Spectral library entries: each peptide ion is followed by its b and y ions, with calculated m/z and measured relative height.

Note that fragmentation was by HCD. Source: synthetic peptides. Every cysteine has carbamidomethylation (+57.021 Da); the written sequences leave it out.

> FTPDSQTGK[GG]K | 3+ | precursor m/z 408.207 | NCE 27
147.113 [12] "y1+"
249.123 [37] "b2+"
389.251 [8] "y2+"
446.272 [18] "y3+"
461.203 [6] "b4+"
487.749 [100] "y8++"
538.273 [6] "y9++"
547.320 [28] "y4+"
675.378 [6] "y5+"
762.410 [38] "y6+"
877.437 [34] "y7+"

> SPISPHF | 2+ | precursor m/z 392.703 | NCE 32
166.086 [13] "y1+"
185.092 [29] "b2+"
298.176 [7] "b3+"
303.145 [100] "y2+"
349.187 [36] "y6++"
385.208 [3] "b4+"
400.198 [61] "y3+"
482.261 [1] "b5+"
487.230 [31] "y4+"
600.314 [32] "y5+"
697.367 [7] "y6+"

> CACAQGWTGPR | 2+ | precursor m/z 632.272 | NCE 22
175.119 [25] "y1+"
232.075 [62] "b2+"
272.172 [8] "y2+"
329.193 [34] "y3+"
392.106 [48] "b3+"
430.241 [37] "y4+"
463.143 [27] "b4+"
516.738 [28] "y9++"
591.201 [32] "b5+"
616.320 [19] "y5+"
648.223 [6] "b6+"
673.342 [100] "y6+"
801.400 [58] "y7+"
834.302 [12] "b7+"
872.437 [61] "y8+"
935.350 [12] "b8+"
1032.468 [81] "y9+"
1103.505 [5] "y10+"

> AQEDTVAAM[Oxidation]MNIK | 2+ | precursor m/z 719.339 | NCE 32
147.113 [15] "y1+"
200.103 [100] "b2+"
260.197 [8] "y2+"
329.146 [17] "b3+"
362.180 [13] "y6++"
374.240 [17] "y3+"
444.173 [9] "b4+"
505.280 [20] "y4+"
545.220 [9] "b5+"
644.289 [3] "b6+"
652.316 [24] "y5+"
723.353 [46] "y6+"
794.390 [96] "y7+"
893.458 [37] "y8+"
994.506 [23] "y9+"
1109.533 [26] "y10+"
1238.576 [45] "y11+"

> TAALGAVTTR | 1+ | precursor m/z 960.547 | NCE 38
173.092 [54] "b2+"
175.119 [77] "y1+"
244.129 [100] "b3+"
276.167 [24] "y2+"
357.213 [10] "b4+"
377.214 [19] "y3+"
414.235 [28] "b5+"
476.283 [11] "y4+"
485.272 [40] "b6+"
547.320 [7] "y5+"
584.340 [8] "b7+"
604.341 [11] "y6+"
685.388 [3] "b8+"
717.425 [5] "y7+"
788.462 [5] "y8+"
859.500 [8] "y9+"